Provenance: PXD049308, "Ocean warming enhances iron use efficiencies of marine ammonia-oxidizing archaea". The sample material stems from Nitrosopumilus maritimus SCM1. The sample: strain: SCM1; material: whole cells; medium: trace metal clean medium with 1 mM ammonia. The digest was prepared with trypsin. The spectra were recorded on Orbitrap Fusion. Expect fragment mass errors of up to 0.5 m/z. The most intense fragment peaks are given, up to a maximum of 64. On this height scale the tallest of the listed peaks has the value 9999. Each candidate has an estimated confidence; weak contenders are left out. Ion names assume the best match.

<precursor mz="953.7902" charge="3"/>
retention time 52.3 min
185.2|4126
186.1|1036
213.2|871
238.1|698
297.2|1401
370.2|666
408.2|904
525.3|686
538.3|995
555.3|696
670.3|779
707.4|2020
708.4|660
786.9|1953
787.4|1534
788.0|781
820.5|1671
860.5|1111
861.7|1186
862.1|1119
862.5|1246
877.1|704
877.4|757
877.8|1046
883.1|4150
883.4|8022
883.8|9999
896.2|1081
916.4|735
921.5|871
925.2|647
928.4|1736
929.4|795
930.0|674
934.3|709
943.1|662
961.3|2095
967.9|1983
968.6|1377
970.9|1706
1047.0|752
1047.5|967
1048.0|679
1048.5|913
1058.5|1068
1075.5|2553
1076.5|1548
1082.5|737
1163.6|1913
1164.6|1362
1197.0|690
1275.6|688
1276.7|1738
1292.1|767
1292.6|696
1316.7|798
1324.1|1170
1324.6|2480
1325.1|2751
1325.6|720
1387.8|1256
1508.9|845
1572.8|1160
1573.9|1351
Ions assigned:
707.4	y5
820.5	y6
1163.6	y9
1276.7	y10
1572.8	y13
786.9	y13++
860.5	y14++
925.2	y15++
1047.0	y17++
1082.5	y18++
1197.0	y20++
1275.6	y22++
1324.1	y23++
883.4	y23+++
213.2	b2
970.9	b18++
1292.6	b23++
1387.8	y11-NH3
185.2	a2
708.4	y5 isotope
1164.6	y9 isotope
1573.9	y13 isotope
Proposed sequence: IVPSANNADEEFPAQLDEVIHM[+15.9949]FEK
P(correct): 99%
Other candidates: n/a
PTMs: oxidation on M22
Formula: C126H191N31O43S
Calculated mass: 2858.3433 Da
Precursor error: +1.9 ppm
Intensity explained: 38%
Residues the ladder does not order: I1-V2, S4-A5, D9-E10, P13-Q15, D17-E18, H21-F23, E24-K25